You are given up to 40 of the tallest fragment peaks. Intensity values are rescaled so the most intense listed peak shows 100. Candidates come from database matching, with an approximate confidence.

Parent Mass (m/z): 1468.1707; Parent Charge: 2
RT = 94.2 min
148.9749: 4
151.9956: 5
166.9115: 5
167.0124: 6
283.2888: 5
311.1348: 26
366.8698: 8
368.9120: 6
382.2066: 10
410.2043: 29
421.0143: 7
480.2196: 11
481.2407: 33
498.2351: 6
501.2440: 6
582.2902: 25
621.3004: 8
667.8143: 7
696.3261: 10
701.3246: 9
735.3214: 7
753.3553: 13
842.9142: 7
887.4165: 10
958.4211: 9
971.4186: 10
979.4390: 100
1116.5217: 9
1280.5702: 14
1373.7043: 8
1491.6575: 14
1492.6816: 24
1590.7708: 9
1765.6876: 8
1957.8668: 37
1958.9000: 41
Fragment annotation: y3 = 501.2440, y5 = 701.3246, y6 = 887.4165, y9 = 1116.5217, y12 = 1491.6575, y17 = 1957.8668, y17++ = 979.4390, b3 = 311.1348, b4 = 410.2043, b5 = 481.2407, b6 = 582.2902, b8 = 696.3261, b9 = 753.3553, b7-H2O = 621.3004, a4 = 382.2066
Peptide matches:
1. [Gln->pyro-Glu]-QAQVATGGGPGAPPGSQPDYSAAWAEYYR (90%)
PTMs: cyclisation to pyroglutamate on the N-terminus
Chemical formula: C131H183N35O43
Calculated monoisotopic mass: 2934.3209 Da
Share of listed intensity explained: 62%
Cleavages seen: 12 of 28
Precursor neutral mass: 2934.327 Da
Order not fixed by the main ion series: Q1-Q3, P10-A12, P13-Q17, P18-Y20, S21-A23, A25-E26, Y27-R29

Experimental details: The origin of the sample is Homo sapiens. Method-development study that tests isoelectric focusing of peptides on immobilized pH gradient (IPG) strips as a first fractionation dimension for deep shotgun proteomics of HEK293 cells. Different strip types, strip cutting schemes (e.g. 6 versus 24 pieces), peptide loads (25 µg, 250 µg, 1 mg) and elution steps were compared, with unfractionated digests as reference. Experimental condition: run type: fraction series; strain: HEK293; material: cells; dose: 25 µg peptide; fraction: 01. Proteolysis: trypsin. Method used for fragmentation: HCD.